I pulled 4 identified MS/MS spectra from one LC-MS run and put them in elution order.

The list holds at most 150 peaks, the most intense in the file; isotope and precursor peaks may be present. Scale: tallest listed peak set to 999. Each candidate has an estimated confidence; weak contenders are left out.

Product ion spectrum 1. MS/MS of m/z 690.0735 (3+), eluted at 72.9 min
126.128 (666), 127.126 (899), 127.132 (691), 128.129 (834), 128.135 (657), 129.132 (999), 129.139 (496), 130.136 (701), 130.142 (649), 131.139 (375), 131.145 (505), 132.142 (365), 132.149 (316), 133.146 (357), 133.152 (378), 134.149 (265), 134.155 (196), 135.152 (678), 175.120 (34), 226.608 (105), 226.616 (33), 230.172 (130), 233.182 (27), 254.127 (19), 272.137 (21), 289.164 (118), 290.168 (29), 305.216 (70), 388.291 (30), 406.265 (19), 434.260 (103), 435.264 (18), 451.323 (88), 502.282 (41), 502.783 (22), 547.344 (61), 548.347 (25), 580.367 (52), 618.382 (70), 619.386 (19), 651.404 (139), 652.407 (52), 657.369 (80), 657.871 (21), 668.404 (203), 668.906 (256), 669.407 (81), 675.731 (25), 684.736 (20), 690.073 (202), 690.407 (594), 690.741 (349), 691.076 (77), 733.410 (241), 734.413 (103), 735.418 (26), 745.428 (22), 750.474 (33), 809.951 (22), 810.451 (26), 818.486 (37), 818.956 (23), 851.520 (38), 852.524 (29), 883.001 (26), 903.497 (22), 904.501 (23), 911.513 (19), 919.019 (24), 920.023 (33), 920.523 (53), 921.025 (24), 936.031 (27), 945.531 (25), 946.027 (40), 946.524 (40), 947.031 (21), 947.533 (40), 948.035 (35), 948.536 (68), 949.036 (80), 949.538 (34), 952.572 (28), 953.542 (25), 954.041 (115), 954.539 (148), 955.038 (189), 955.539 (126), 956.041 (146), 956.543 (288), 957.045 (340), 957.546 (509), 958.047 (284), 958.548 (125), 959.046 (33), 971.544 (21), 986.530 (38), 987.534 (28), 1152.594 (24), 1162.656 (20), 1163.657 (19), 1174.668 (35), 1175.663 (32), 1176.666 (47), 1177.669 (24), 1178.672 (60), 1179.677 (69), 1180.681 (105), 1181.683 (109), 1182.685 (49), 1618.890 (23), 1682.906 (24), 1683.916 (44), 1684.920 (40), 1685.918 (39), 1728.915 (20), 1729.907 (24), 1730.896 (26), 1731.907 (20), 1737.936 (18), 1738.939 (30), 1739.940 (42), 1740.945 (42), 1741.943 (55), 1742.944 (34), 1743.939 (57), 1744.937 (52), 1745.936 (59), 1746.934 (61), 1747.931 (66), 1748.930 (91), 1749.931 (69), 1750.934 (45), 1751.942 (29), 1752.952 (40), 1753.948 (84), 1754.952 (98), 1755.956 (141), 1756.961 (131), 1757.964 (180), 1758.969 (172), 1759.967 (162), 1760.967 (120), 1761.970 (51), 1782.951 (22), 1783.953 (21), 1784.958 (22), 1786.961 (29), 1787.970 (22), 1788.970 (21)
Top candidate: [TMTpro]-ELADNRLTTVAEK[TMTpro] (0.99)
Elemental formula: C77[13C]14H156N20[15N]4O29; Calculated monoisotopic mass: 2067.1821 Da; Bonds covered: 11 of 12; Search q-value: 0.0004; Observed mass: 2067.199 Da
Peak labels: y1 (451.32), y2 (580.37), y3 (651.40), y4 (750.47), y5 (851.52), y6 (952.57), y9++ (668.40), b1 (434.26), b2 (547.34), b3 (618.38), b4 (733.41), b6++ (502.28), b6-NH3 (986.53), a1 (406.27), precursor+++ (690.07), cleaved tag (305.22), tag reporter (126.13), tag reporter (127.13), tag reporter (127.13), tag reporter (128.13), tag reporter (128.14), tag reporter (129.13), tag reporter (129.14), tag reporter (130.14), tag reporter (130.14), tag reporter (131.14), tag reporter (131.15), tag reporter (132.14), tag reporter (132.15), tag reporter (133.15), tag reporter (133.15), tag reporter (134.15), tag reporter (134.16), tag reporter (135.15), b1 isotope (435.26), b6++ isotope (502.78), b2 isotope (548.35), b3 isotope (619.39), y3 isotope (652.41), y9++ isotope (668.91), y9++ 2nd isotope (669.41), b4 isotope (734.41), b4 2nd isotope (735.42), y5 isotope (852.52), b6-NH3 isotope (987.53)

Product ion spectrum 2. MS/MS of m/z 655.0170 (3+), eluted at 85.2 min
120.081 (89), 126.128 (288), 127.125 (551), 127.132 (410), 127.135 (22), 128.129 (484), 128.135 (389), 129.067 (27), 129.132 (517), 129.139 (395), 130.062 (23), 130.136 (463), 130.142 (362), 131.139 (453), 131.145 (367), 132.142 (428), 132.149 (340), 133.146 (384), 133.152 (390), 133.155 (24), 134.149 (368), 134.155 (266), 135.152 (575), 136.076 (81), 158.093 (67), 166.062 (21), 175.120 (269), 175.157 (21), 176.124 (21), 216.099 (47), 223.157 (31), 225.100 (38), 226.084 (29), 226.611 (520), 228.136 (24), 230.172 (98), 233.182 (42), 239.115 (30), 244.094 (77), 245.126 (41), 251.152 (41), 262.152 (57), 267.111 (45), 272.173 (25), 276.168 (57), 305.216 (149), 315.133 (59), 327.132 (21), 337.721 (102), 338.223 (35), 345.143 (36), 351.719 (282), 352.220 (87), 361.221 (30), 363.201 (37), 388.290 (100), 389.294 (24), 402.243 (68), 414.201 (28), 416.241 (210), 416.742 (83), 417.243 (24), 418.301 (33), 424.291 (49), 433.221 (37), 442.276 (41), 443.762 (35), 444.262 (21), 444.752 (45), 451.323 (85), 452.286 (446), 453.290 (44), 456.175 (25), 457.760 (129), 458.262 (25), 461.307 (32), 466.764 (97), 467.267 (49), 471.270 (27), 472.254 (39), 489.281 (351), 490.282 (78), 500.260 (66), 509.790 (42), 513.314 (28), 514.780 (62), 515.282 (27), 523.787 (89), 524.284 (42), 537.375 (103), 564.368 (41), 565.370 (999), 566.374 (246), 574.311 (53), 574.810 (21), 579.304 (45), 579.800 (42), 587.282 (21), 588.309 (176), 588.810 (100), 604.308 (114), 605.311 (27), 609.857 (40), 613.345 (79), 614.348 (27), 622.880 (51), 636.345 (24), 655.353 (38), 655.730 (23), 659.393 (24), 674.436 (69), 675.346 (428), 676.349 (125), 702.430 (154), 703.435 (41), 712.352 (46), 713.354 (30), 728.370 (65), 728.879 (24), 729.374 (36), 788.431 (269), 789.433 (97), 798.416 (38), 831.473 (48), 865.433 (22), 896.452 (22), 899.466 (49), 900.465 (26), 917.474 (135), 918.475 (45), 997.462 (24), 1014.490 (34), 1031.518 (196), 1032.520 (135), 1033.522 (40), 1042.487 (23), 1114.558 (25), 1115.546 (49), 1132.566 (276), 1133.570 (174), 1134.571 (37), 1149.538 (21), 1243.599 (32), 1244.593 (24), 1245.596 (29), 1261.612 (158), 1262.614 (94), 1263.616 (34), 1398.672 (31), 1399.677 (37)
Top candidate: [TMTpro]-FLHETNEIADQVSR (0.99)
Elemental formula: C79[13C]7H136N22[15N]2O28; Calculated monoisotopic mass: 1962.0131 Da; Bonds covered: 13 of 13; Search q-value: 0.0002; From protein: Intraflagellar transport protein 172 homolog (Ift172, Q6VH22); Observed mass: 1962.029 Da
Peak labels: y1 (175.12), y2 (262.15), y3 (361.22), y4 (489.28), y5 (604.31), y6 (675.35), y7 (788.43), y8 (917.47), y9 (1031.52), y10 (1132.57), y11 (1261.61), y12 (1398.67), b1 (452.29), b2 (565.37), b3 (702.43), b3++ (351.72), b4 (831.47), b4++ (416.24), b5++ (466.76), b6++ (523.79), b7++ (588.31), y1-NH3 (158.09), y2-NH3 (245.13), y4-H2O (471.27), y4-NH3 (472.25), y5-NH3 (587.28), y8-H2O (899.47), y9-NH3 (1014.49), y10-H2O (1114.56), y10-NH3 (1115.55), y11-H2O (1243.60), b5-H2O++ (457.76), b6-H2O++ (514.78), b7-H2O++ (579.30), a1 (424.29), a2 (537.38), a3 (674.44), internal-TN (216.10), internal-LH-CO (223.16), internal-NE-H2O (226.08), internal-QV (228.14), internal-HE-CO (239.12), internal-NE (244.09), internal-LH (251.15), internal-HE (267.11), internal-ADQ (315.13), internal-ETN-H2O (327.13), internal-ETN (345.14), internal-ADQV (414.20), immonium F (120.08), cleaved tag (305.22), tag reporter (126.13), tag reporter (127.13), tag reporter (127.13), tag reporter (127.14), tag reporter (128.13), tag reporter (128.14), tag reporter (129.13), tag reporter (129.14), tag reporter (130.14), tag reporter (130.14), tag reporter (131.14), tag reporter (131.15), tag reporter (132.14), tag reporter (132.15), tag reporter (133.15), tag reporter (133.15), tag reporter (133.16), tag reporter (134.15), tag reporter (134.16), tag reporter (135.15), y1 isotope (176.12), b3++ isotope (352.22), b4++ isotope (416.74), b4++ 2nd isotope (417.24), b1 isotope (453.29), b5-H2O++ isotope (458.26), b5++ isotope (467.27), y4 isotope (490.28), b6-H2O++ isotope (515.28), b6++ isotope (524.28), b2 isotope (566.37), b7-H2O++ isotope (579.80), b7++ isotope (588.81), y5 isotope (605.31), y6 isotope (676.35), b3 isotope (703.44), y7 isotope (789.43), y8-H2O isotope (900.47), y8 isotope (918.48), y9 isotope (1032.52), y9 2nd isotope (1033.52), y10 isotope (1133.57), y10 2nd isotope (1134.57), y11-H2O isotope (1244.59), y11-H2O 2nd isotope (1245.60), y11 isotope (1262.61), y11 2nd isotope (1263.62), y12 isotope (1399.68)

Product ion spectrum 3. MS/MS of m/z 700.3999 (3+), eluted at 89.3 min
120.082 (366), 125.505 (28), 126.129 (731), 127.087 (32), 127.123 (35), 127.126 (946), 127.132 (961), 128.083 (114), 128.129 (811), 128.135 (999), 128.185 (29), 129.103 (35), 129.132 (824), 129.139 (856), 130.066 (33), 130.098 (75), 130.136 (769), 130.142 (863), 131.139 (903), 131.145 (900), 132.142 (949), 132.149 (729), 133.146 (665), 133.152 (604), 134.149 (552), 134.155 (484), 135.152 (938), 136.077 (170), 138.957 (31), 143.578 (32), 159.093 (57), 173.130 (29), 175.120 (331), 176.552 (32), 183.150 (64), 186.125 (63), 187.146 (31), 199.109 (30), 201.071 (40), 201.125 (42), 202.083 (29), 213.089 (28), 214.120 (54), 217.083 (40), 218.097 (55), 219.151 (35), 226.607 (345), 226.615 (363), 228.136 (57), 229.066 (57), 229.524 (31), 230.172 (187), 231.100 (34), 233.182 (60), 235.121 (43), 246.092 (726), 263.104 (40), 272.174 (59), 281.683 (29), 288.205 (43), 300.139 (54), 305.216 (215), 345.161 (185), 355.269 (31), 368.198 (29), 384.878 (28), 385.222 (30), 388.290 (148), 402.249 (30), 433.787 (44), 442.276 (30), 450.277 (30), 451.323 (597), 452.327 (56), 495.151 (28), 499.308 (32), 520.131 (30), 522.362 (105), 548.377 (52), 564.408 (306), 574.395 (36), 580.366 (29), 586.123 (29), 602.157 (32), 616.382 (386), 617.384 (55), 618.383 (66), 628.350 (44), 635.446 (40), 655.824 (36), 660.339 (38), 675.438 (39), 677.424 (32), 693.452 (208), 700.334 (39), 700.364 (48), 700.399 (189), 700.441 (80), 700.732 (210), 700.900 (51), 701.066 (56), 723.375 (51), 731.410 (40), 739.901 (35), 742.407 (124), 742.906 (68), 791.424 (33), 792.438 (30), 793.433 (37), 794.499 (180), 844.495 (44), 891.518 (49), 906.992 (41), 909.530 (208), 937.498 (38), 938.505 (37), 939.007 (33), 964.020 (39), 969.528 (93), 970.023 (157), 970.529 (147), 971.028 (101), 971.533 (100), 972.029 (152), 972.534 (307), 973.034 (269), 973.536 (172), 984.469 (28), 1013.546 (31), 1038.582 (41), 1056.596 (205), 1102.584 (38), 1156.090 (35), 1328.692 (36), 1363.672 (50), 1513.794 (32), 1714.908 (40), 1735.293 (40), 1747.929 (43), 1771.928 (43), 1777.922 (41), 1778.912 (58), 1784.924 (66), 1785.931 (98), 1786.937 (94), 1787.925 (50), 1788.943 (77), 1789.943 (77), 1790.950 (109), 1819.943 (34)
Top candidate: [TMTpro]-K[TMTpro]EMEELDTLNIR (0.90)
Elemental formula: C78[13C]14H157N19[15N]4O29S; Calculated monoisotopic mass: 2098.1589 Da; Bonds covered: 8 of 11; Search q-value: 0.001; From protein: DDB1- and CUL4-associated factor 6 (Dcaf6, Q9DC22); Observed mass: 2098.178 Da
Peak labels: y1 (175.12), y2 (288.21), y3 (402.25), y5 (616.38), y6 (731.41), y7 (844.50), y9 (1102.58), y9+++ (368.20), b2++ (433.79), b3++ (499.31), b5++ (628.35), b7++ (742.41), y3-NH3 (385.22), precursor+++ (700.40), cleaved tag (305.22), tag reporter (126.13), tag reporter (127.12), tag reporter (127.13), tag reporter (127.13), tag reporter (128.13), tag reporter (128.14), tag reporter (129.13), tag reporter (129.14), tag reporter (130.14), tag reporter (130.14), tag reporter (131.14), tag reporter (131.15), tag reporter (132.14), tag reporter (132.15), tag reporter (133.15), tag reporter (133.15), tag reporter (134.15), tag reporter (134.16), tag reporter (135.15), y5 isotope (617.38), precursor+++ isotope (700.73), precursor+++ 2nd isotope (701.07), b7++ isotope (742.91)

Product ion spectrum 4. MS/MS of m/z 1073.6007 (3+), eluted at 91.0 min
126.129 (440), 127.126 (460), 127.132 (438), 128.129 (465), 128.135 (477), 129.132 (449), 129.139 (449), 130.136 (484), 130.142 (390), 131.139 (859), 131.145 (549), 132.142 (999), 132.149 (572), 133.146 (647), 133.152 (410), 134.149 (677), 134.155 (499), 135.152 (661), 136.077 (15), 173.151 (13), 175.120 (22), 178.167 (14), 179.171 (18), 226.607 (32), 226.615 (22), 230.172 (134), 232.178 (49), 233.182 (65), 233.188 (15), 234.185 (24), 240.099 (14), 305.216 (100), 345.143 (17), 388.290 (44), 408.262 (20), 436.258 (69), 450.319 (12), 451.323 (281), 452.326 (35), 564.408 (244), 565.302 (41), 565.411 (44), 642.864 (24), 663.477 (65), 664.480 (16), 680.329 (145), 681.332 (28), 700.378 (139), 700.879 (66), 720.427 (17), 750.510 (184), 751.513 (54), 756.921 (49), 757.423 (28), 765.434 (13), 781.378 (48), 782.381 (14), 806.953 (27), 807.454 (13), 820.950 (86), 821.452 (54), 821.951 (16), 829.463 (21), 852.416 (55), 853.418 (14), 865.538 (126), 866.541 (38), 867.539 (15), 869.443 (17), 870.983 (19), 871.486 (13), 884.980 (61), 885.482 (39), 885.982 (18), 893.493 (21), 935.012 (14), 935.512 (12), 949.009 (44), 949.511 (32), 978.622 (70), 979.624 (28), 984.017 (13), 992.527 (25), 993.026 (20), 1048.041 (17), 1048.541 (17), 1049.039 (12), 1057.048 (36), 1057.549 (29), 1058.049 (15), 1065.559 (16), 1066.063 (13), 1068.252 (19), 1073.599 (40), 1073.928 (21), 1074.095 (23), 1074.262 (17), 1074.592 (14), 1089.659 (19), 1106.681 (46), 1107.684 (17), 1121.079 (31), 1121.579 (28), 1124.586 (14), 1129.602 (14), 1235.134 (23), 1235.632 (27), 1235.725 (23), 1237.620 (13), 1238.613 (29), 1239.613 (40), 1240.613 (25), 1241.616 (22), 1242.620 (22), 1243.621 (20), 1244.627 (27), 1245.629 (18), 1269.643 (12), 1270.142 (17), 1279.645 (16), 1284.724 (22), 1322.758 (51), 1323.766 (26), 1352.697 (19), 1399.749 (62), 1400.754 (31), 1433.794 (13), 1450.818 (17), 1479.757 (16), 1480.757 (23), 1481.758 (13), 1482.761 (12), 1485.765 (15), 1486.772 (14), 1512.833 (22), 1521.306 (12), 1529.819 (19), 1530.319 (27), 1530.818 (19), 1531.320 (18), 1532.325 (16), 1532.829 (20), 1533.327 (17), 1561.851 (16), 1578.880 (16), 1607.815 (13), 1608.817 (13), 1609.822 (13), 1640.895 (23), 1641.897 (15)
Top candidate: [TMTpro]-MEDTAK[TMTpro]DLQQQSEQLDSVLK[TMTpro] (0.90)
Elemental formula: C119[13C]21H235N29[15N]6O47S; Calculated monoisotopic mass: 3217.7322 Da; Bonds covered: 19 of 19; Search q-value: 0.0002; From protein: Synaptosomal-associated protein 47 (Snap47, Q8R570); Observed mass: 3217.780 Da
Peak labels: y1 (451.32), y2 (564.41), y3 (663.48), y4 (750.51), y5 (865.54), y6 (978.62), y7 (1106.68), y8 (1235.73), y9 (1322.76), y10 (1450.82), y11 (1578.88), b1 (436.26), b2 (565.30), b3 (680.33), b4 (781.38), b5 (852.42), b6 (1284.72), b6++ (642.86), b7 (1399.75), b7++ (700.38), b8 (1512.83), b8++ (756.92), b9 (1640.90), b9++ (820.95), b10++ (884.98), b11++ (949.01), b12++ (992.53), b13++ (1057.05), b14++ (1121.08), b16++ (1235.13), y7-NH3 (1089.66), y10-NH3 (1433.79), y11-NH3 (1561.85), b13-H2O++ (1048.04), b17-H2O++ (1269.64), a1 (408.26), precursor+++ (1073.60), internal-QSE (345.14), internal-DTAK[TMTpro] (720.43), cleaved tag (305.22), tag reporter (126.13), tag reporter (127.13), tag reporter (127.13), tag reporter (128.13), tag reporter (128.14), tag reporter (129.13), tag reporter (129.14), tag reporter (130.14), tag reporter (130.14), tag reporter (131.14), tag reporter (131.15), tag reporter (132.14), tag reporter (132.15), tag reporter (133.15), tag reporter (133.15), tag reporter (134.15), tag reporter (134.16), tag reporter (135.15), y1 isotope (452.33), y2 isotope (565.41), y3 isotope (664.48), b3 isotope (681.33), b7++ isotope (700.88), y4 isotope (751.51), b8++ isotope (757.42), b4 isotope (782.38), b9++ isotope (821.45), b9++ 2nd isotope (821.95), b5 isotope (853.42), y5 isotope (866.54), y5 2nd isotope (867.54), b10++ isotope (885.48), b10++ 2nd isotope (885.98), b11++ isotope (949.51), y6 isotope (979.62), b12++ isotope (993.03), b13-H2O++ isotope (1048.54), b13-H2O++ 2nd isotope (1049.04), b13++ isotope (1057.55), b13++ 2nd isotope (1058.05), precursor+++ isotope (1073.93), precursor+++ 2nd isotope (1074.26), precursor+++ 3rd isotope (1074.59), y7 isotope (1107.68), b14++ isotope (1121.58), b16++ isotope (1235.63), b17-H2O++ isotope (1270.14), y9 isotope (1323.77), b7 isotope (1400.75), b9 isotope (1641.90)

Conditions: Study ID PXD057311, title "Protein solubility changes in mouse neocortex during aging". Taxon: Mus musculus. Recorded for this sample: run type: fraction series; material: neocortex; fraction: basic pH fraction 64. Digestion: trypsin. The fragmentation method was HCD, and the measurements were made on Orbitrap Exploris 480.